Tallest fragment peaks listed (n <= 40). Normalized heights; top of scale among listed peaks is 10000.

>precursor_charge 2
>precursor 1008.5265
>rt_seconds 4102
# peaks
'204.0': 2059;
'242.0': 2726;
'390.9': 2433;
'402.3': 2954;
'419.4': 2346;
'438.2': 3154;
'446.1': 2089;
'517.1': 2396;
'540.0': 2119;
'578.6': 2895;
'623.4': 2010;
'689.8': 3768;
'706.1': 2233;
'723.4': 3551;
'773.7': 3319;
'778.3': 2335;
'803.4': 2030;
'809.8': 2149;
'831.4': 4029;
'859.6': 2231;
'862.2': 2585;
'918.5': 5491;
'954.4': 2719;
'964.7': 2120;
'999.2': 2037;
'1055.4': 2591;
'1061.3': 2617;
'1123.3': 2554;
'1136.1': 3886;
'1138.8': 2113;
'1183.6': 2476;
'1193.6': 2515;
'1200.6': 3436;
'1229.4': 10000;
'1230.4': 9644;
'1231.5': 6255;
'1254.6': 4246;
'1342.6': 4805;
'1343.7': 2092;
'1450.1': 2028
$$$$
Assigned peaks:
y3: 402.3
y7: 831.4
y8: 918.5
y9^2: 517.1
y11: 1229.4
y12: 1342.6
a5: 446.1
y11 13C: 1230.4
y12 13C: 1343.7
Best candidate: LAAAM[Oxidation]SILPVDSQETAVQR 90%
Calculated mass: 2015.0357 Da
Error: +1.3 ppm
Observed mass: 2015.038 Da
Residues the ladder does not order: L1-I7, P9-V10, Q13-A16, V17-R19

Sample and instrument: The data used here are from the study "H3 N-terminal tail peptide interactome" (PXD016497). The sample was taken from Xenopus laevis. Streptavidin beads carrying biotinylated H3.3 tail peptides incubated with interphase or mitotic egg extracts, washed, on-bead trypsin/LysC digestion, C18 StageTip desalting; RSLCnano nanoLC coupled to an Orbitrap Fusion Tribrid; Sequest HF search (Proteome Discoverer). Peptides were generated by digestion with trypsin. Dissociation method: HCD. Fragment masses are of low resolution, good to about 0.5 m/z.